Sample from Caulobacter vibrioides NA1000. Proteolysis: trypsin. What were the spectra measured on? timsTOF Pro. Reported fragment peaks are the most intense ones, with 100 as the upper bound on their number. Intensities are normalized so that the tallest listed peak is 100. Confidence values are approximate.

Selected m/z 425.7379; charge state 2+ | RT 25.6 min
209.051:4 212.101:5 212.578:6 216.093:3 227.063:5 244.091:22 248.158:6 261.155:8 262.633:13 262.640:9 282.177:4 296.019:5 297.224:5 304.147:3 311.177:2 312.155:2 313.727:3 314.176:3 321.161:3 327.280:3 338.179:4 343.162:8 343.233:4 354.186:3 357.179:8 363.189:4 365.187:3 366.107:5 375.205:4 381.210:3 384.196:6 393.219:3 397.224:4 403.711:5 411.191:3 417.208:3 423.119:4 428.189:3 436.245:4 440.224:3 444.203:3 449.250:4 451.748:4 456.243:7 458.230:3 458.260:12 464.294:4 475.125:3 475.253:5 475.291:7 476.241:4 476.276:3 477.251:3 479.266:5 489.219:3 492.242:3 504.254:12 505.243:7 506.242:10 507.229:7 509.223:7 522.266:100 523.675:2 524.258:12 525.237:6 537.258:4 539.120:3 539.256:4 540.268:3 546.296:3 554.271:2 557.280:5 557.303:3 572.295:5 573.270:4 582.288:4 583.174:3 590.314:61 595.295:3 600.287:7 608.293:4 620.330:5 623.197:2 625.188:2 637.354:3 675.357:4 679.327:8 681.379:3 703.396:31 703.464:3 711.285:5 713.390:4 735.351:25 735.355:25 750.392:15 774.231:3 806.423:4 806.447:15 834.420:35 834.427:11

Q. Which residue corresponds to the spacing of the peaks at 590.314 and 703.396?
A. The two peaks differ by 113.082; this matches leucine or isoleucine (L/I), residue mass 113.084.

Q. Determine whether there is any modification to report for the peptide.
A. No, none.

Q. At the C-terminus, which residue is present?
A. Residue: lysine (K).

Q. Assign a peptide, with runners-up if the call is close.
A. FLDQVTK
Assignment confidence: 98%

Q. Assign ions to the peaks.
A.
- 590.31: y5+
- 703.40: y6+
- 504.25: b4+
- 458.26: y4-NH3+
- 475.29: y4+
- 248.16: y2+
- 572.30: y5-H2O+

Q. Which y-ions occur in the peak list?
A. y2, y4, y5 and y6.

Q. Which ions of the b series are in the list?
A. b4.